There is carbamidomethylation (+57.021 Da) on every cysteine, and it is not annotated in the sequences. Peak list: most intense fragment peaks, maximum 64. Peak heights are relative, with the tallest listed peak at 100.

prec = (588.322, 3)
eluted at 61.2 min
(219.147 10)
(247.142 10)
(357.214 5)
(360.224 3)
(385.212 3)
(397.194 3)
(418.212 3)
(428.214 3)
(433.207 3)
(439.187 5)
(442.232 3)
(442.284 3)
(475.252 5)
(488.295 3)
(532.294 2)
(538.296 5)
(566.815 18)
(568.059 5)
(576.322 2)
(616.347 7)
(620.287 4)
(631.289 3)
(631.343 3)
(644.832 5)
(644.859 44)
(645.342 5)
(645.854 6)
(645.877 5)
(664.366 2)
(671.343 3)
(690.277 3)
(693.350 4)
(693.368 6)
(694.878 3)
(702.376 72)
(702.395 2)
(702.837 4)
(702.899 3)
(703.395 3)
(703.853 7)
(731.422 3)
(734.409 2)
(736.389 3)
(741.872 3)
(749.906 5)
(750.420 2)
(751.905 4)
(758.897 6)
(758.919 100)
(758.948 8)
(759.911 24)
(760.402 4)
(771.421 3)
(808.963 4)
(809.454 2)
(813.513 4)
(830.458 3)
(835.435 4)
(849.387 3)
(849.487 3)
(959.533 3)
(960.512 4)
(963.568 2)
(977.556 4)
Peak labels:
734.409: y6
538.296: y9 2+
566.815: y10 2+
616.347: y11 2+
644.859: y12 2+
702.376: y13 2+
758.919: y14 2+
247.142: b2
360.224: b3
475.252: b4
631.343: b6
532.294: y4-NH3
830.458: y7-NH3
693.368: y13-H2O 2+
749.906: y14-H2O 2+
219.147: a2
428.214: internal ELAN
Plausible peptides:
1. FVLDGVGVELANAFRR [strong]
Modifications: none
Molecular formula: C80H127N23O22
Calculated mass: 1761.9526 Da
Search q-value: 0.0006
Protein match: DNA-directed RNA polymerase subunit Rpo3 (rpo3, A0ABY6HYW1)
Protein positions: 50-65
Protein's organism: Candidatus Lokiarchaeum

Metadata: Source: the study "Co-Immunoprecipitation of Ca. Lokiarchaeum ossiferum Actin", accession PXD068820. Organism: Candidatus Lokiarchaeum ossiferum. The sample: material: formaldehyde-crosslinked cell lysate; treatment: IgG beads (control); extract: immunoprecipitation, on-bead digest. Proteolytic enzyme: trypsin. Acquisition was done on timsTOF HT.